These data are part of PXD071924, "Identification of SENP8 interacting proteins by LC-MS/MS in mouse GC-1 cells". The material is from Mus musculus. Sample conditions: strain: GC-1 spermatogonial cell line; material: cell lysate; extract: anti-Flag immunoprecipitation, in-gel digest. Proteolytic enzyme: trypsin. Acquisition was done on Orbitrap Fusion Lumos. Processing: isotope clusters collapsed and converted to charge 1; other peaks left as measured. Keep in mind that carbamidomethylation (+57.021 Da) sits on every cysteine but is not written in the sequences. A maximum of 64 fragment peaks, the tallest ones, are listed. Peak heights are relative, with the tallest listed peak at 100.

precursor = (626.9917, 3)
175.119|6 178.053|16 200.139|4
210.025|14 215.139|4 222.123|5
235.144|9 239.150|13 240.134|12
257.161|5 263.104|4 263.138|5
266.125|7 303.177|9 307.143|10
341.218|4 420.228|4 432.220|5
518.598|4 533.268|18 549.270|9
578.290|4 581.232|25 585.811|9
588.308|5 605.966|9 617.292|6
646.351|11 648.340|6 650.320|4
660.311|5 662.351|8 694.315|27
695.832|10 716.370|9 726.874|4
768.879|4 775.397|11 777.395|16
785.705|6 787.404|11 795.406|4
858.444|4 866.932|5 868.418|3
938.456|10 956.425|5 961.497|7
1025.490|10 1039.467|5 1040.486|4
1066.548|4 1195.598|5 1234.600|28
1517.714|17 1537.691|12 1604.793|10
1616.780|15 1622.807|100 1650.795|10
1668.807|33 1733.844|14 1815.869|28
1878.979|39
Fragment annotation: y14 at 1622.81, y6-18 at 777.40, y15-17 at 1733.84, b2-18 at 239.15, b2-17 at 240.13, y2 at 307.14, y14-18 at 1604.79, y4 at 549.27, y5 at 648.34, b15^2+ at 866.93, y8 at 1039.47, b2 at 257.16, y6 at 795.41, b10-18 at 1066.55, y3 at 420.23
Sequences that fit: {"KQPTGLSKEDFVEICK": "99%"}
Modifications: only the fixed ones; Theoretical neutral mass: 1877.9557 Da; Mass error: -1.3 ppm; Bond coverage: 8 of 15; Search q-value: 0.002; Protein's organism: Mus musculus